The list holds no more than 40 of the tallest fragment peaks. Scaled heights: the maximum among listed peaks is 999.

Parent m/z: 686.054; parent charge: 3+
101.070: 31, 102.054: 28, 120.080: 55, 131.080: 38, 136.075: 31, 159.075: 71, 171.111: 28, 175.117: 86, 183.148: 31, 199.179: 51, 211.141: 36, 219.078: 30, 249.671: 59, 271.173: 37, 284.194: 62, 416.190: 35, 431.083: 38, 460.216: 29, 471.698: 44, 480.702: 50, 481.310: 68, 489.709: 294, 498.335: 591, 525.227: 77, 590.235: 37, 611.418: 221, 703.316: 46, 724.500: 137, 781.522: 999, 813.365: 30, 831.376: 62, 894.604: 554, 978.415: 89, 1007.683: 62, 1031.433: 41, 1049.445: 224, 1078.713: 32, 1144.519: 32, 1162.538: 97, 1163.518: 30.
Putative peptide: ASSSEQLQM(ox)ALIGLLPIIR (very strong)
Elemental formula: C90H158N24O28S
Calculated mass: 2055.1398 Da
Intensity explained: 84%
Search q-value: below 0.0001
Protein's organism: Marchantia polymorpha
Residues the ladder does not order: A1-S2, S3-Q6, P16-I18
Interpreted peaks:
ion	m/z
y(1)	175.117
y(4)	498.335
y(4)^2	249.671
y(5)	611.418
y(6)	724.500
y(7)	781.522
y(8)	894.604
y(9)	1007.683
b(2)	159.075
b(6)	590.235
b(7)	703.316
b(8)	831.376
b(9)	978.415
b(10)	1049.445
b(11)	1162.538
y(2)-17	271.173
y(4)-17	481.310
b(8)-18	813.365
b(10)-18	1031.433
b(11)-18	1144.519
a(2)	131.080
internal IG	171.111
internal LP-28	183.148
internal LP	211.141
internal M(ox)A	219.078
internal LIG	284.194
internal LQM(ox)A	460.216
imm Q	101.070
imm E	102.054

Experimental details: Taxon: Marchantia polymorpha. Sample conditions: run type: fraction series; material: thallus with rhizoids; pooled conditions: Tak-1, Tak-2, Mpfer-1, Mpmri-1; extract: strong cation exchange fractionation; fraction: SCX fraction 8. Protein digestion was performed with trypsin. For these measurements the instrument was Q Exactive Plus and fragmentation was done by HCD.